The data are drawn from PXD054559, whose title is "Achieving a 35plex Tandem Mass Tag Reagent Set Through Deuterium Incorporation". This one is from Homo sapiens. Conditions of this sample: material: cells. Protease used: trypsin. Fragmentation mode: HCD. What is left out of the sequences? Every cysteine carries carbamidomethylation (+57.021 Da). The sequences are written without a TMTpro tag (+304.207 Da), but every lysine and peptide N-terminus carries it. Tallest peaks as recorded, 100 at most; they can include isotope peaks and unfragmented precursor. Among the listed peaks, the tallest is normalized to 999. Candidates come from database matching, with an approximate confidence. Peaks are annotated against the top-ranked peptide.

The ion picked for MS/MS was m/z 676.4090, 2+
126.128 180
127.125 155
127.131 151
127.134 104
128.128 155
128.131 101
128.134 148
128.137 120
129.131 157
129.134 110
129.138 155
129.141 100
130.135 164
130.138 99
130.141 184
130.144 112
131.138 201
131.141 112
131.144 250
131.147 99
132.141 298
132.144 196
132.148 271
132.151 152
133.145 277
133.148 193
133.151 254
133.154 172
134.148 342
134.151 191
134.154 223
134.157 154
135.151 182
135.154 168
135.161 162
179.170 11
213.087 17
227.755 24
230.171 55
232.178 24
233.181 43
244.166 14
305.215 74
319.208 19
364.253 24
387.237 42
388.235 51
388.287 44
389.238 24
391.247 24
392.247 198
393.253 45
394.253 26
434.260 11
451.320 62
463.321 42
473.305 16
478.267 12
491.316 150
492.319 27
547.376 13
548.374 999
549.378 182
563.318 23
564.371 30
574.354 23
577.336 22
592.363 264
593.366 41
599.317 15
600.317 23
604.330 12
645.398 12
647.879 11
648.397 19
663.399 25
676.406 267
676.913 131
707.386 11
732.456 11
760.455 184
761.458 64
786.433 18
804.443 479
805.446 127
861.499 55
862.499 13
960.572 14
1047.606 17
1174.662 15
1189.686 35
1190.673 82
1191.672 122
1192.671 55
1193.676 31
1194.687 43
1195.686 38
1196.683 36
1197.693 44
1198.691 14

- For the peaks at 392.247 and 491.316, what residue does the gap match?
  Observed 99.069, residue mass 99.068, matched to valine (V).

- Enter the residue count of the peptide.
  7 residues long.

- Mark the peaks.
  y1 451.320
y2 548.374
y3 663.399
y4 760.455
y5 861.499
y6 960.572
b1 392.247
b2 491.316
b3 592.363
b5 804.443
b2-H2O 473.305
b3-H2O 574.354
b5-H2O 786.433
a1 364.253
a2 463.321
a3 564.371
p²⁺ 676.406
int(PD) 213.087
whole tag 305.215
reporter ion 126.128
reporter ion 127.125
reporter ion 127.131
reporter ion 127.134
reporter ion 128.128
reporter ion 128.131
reporter ion 128.134
reporter ion 128.137
reporter ion 129.131
reporter ion 129.134
reporter ion 129.138
reporter ion 129.141
reporter ion 130.135
reporter ion 130.138
reporter ion 130.141
reporter ion 130.144
reporter ion 131.138
reporter ion 131.141
reporter ion 131.144
reporter ion 131.147
reporter ion 132.141
reporter ion 132.144
reporter ion 132.148
reporter ion 132.151
reporter ion 133.145
reporter ion 133.148
reporter ion 133.151
reporter ion 133.154
reporter ion 134.148
reporter ion 134.151
reporter ion 134.154
reporter ion 134.157
reporter ion 135.151
reporter ion 135.154
reporter ion 135.161
b1+i 393.253
b1+2i 394.253
b2+i 492.319
y2+i 549.378
b3+i 593.366
p²⁺+i 676.913
y4+i 761.458
b5+i 805.446
y5+i 862.499

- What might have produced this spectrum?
  SVTPDPK
Confidence: 0.99

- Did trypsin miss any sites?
  No missed cleavages.

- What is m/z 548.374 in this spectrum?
  m/z 548.374 corresponds to y2, i.e. the last 2 residues (PK), charge 1+.

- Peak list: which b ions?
  b1, b2, b3 and b5.

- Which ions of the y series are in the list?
  y1, y2, y3, y4, y5 and y6.